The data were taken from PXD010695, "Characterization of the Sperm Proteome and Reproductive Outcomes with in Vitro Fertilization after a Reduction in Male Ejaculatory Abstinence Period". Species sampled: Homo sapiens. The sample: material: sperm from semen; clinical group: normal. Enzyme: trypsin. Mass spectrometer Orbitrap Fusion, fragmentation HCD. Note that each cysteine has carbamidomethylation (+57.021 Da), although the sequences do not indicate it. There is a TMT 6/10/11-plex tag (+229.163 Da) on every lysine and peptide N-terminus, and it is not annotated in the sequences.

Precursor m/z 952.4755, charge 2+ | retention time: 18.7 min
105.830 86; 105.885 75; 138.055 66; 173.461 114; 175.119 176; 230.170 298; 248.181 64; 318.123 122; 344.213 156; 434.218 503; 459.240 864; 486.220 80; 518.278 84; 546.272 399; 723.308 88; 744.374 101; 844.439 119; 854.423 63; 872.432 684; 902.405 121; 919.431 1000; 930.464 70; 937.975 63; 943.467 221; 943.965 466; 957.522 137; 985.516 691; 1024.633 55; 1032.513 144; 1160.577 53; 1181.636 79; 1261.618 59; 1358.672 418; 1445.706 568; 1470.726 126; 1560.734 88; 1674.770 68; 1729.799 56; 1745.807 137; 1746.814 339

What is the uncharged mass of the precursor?
Computed: 1902.936 Da. Method: (m/z − 1.00728) × 2.

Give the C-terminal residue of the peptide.
It is arginine (R).

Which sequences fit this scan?
  NDSPTQIPVSSDVCR (high)

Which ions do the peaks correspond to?
y_1 175.119; y_3 434.218; y_6 723.308; y_8 919.431; y_9 1032.513; y_10 1160.577; y_11 1261.618; y_12 1358.672; y_13 1445.706; y_14 1560.734; b_1 344.213; b_2 459.240; b_3 546.272; b_5 744.374; b_6 872.432; b_7 985.516; b_9 1181.636; b_12 1470.726; y_2-NH3 318.123; y_8-NH3 902.405; b_6-H2O 854.423; a_3 518.278; a_6 844.439; a_7 957.522; precursor-H2O²⁺ 943.467; precursor-NH3²⁺ 943.965; internal PVSSD 486.220; whole tag 230.170

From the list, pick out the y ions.
y1, y3, y6, y8, y9, y10, y11, y12, y13 and y14.

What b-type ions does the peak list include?
b1, b2, b3, b5, b6, b7, b9 and b12.

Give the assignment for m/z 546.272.
The signal at m/z 546.272 corresponds to b_3, namely the first 3 residues (NDS), charge 1+.